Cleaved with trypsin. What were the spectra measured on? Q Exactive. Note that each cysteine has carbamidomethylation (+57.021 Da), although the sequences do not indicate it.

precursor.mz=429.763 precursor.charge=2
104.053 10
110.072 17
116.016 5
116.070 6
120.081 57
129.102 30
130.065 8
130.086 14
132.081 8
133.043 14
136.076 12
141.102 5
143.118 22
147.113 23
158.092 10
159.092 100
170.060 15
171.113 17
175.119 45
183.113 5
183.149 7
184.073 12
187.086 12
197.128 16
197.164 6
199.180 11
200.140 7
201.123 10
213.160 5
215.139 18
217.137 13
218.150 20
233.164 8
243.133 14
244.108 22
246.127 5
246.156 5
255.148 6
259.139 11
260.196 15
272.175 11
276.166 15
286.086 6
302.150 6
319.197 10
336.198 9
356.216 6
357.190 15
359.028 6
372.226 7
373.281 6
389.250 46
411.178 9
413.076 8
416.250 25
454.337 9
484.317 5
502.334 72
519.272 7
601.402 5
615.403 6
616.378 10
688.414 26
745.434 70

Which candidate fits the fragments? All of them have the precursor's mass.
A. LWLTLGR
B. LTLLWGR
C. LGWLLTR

C fits best.

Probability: 99%
Fragment assignments: 143.12 a2, 158.09 y1-17, 159.09 imm(W), 171.11 b2, 175.12 y1, 197.13 LT-18 internal, 215.14 LT internal, 244.11 GW internal, 259.14 y2-17, 276.17 y2, 336.20 y5-17(2+), 357.19 b3, 372.23 y3-17, 389.25 y3, 502.33 y4, 688.41 y5, 745.43 y6